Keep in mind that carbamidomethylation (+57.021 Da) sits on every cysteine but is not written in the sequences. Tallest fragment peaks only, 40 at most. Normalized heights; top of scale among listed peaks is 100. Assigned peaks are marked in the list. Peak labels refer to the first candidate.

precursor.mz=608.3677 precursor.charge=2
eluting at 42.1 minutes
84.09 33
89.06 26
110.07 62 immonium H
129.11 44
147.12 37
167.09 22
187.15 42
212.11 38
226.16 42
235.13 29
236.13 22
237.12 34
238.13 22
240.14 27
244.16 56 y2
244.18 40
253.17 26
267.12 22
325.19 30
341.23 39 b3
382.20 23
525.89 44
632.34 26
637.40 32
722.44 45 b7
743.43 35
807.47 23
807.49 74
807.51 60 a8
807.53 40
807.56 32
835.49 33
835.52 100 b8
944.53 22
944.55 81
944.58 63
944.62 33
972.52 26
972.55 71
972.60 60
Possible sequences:
1. ALRPNLGLHPK - probable
Modifications: none; Formula: C55H94N18O13; Monoisotopic mass: 1214.7248 Da; Mass error: -3.2 ppm; Intensity explained: 22%; Protein match: Pseudaminic acid synthase (pseI, O24980); Location: 301-311; Taxon: Helicobacter pylori; Precursor neutral mass: 1214.721 Da; Order taken from the database: A1-R3, P4-G7, P10-K11

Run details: Sample conditions: organism: Helicobacter pylori. Enzyme used for proteolysis: trypsin.